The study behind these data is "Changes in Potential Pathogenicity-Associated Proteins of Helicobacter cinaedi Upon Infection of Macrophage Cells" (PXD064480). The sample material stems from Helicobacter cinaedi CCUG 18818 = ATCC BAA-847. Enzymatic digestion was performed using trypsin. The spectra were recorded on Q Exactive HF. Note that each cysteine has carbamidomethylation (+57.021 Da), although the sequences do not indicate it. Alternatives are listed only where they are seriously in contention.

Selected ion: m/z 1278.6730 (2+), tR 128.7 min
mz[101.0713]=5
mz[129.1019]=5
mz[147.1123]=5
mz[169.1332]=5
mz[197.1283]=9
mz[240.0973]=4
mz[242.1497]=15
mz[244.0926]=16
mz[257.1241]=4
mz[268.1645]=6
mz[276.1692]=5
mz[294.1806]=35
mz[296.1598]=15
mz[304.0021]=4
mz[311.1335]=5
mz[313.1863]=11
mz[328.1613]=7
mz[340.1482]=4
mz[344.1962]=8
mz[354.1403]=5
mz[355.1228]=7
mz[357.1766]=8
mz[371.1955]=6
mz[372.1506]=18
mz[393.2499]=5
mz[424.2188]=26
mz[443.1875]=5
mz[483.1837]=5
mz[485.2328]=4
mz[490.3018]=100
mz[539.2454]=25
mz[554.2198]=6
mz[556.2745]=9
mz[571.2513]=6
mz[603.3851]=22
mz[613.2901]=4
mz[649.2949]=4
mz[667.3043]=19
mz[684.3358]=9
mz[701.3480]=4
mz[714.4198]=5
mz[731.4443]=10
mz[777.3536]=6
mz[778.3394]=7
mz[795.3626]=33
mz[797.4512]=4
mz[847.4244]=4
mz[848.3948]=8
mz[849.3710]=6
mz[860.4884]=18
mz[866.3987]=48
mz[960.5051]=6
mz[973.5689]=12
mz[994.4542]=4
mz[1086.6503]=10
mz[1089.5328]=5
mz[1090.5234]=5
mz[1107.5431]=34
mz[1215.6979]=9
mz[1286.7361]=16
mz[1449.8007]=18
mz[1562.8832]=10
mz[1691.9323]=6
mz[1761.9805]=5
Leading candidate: (-17.03)-QALQDQQAQLYAELLEQLPVFK (firm)
Chemical formula: C117H182N28O36 | Matched intensity: 87% | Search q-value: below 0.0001 | Source protein: ATP synthase subunit b (atpF, A0AAI8MP85) | Residues: 110-131 | Species: Helicobacter cinaedi | Neutral mass: 2555.331 Da
Ions assigned:
147.1123  y1
294.1806  y2
393.2499  y3
490.3018  y4
603.3851  y5
731.4443  y6
860.4884  y7
973.5689  y8
1086.6503  y9
1215.6979  y10
1286.7361  y11
1449.8007  y12
1562.8832  y13
1761.9805  y15
296.1598  b3
424.2188  b4
539.2454  b5
667.3043  b6
795.3626  b7
866.3987  b8
994.4542  b9
1107.5431  b10
129.1019  y1-H2O
276.1692  y2-H2O
714.4198  y6-NH3
649.2949  b6-H2O
777.3536  b7-H2O
778.3394  b7-NH3
848.3948  b8-H2O
849.3710  b8-NH3
1089.5328  b10-H2O
1090.5234  b10-NH3
268.1645  a3
169.1332  int(PV-CO)
197.1283  int(PV)
242.1497  int(LQ)
244.0926  int(QD)
257.1241  int(QQ)
313.1863  int(ALQ)
328.1613  int(QQA)
344.1962  int(PVF)
357.1766  int(LQD)
372.1506  int(QDQ)
443.1875  int(DQQA)
485.2328  int(LQDQ)
101.0713  imm. Q